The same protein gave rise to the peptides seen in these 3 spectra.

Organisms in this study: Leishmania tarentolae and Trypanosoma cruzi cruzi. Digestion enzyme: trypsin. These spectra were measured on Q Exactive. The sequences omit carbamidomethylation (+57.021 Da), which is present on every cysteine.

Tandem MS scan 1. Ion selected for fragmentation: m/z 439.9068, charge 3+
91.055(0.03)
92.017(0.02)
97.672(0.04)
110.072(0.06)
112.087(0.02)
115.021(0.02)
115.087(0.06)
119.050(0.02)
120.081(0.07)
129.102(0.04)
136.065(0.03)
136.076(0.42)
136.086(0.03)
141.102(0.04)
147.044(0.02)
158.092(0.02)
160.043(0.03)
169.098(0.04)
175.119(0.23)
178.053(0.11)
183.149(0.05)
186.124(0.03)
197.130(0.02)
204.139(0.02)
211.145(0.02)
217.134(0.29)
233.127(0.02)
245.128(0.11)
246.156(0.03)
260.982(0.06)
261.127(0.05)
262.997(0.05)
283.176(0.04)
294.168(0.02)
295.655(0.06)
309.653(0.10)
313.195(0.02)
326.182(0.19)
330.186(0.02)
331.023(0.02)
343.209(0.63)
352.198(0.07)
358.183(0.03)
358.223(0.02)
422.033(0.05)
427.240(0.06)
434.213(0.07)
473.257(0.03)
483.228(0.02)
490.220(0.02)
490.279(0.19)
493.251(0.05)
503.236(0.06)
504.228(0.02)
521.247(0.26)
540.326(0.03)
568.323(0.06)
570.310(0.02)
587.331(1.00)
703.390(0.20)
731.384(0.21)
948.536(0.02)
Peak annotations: 112.087 = imm. R-NH3, 120.081 = imm. F, 136.076 = imm. Y, 141.102 = int(PA-CO), 158.092 = y1-NH3, 169.098 = int(PA), 175.119 = y1, 183.149 = int(PL-CO), 211.145 = int(PL), 217.134 = int(PF-CO), 245.128 = int(PF), 246.156 = y2, 261.127 = b4 2+, 294.168 = y5 2+, 309.653 = b5 2+, 326.182 = y3-NH3, 343.209 = y3, 358.183 = int(NRS), 434.213 = b3, 490.279 = y4, 493.251 = a4, 503.236 = b4-H2O, 521.247 = b4, 570.310 = y5-NH3, 587.331 = y5, 703.390 = a6, 731.384 = b6
ID: YNRSPLPFPAR (99%)

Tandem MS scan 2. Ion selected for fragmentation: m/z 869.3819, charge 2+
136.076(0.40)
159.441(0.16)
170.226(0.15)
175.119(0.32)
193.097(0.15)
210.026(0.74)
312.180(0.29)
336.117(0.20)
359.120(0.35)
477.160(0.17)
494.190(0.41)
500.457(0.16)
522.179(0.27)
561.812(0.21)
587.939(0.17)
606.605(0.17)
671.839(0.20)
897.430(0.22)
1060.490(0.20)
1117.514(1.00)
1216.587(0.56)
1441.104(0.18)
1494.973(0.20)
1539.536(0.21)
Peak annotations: 136.076 = imm. Y, 175.119 = y1, 312.180 = y2, 336.117 = int(DGY), 359.120 = b4, 494.190 = a5, 522.179 = b5, 897.430 = y7, 1060.490 = y8, 1117.514 = y9, 1216.587 = y10
ID: ADDGYVGYDSVHFHR (99%)

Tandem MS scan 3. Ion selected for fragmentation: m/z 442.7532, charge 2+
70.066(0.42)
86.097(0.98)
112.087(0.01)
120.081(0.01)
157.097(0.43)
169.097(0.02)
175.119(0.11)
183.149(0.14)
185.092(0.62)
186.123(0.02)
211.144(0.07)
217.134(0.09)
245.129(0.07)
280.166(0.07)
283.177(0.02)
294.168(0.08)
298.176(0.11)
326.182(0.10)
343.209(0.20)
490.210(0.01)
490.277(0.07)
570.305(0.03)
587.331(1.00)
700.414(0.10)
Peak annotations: 70.066 = imm. P, 86.097 = imm. L/I, 112.087 = imm. R-NH3, 120.081 = imm. F, 157.097 = a2, 169.097 = int(PA), 175.119 = y1, 183.149 = int(PL-CO), 185.092 = b2, 211.144 = int(PL), 217.134 = int(PF-CO), 245.129 = int(PF), 280.166 = b3-H2O, 294.168 = y5 2+, 298.176 = b3, 326.182 = y3-NH3, 343.209 = y3, 490.277 = y4, 570.305 = y5-NH3, 587.331 = y5, 700.414 = y6
ID: SPLPFPAR (99%)

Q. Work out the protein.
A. Uncharacterized protein (LtaPh_2211700, A0A640KGL0, Leishmania tarentolae).

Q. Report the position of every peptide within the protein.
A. ADDGYVGYDSVHFHR (131-145), YNRSPLPFPAR (146-156), SPLPFPAR (149-156).

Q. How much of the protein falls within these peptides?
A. That is 26 of 163 residues, so 16%.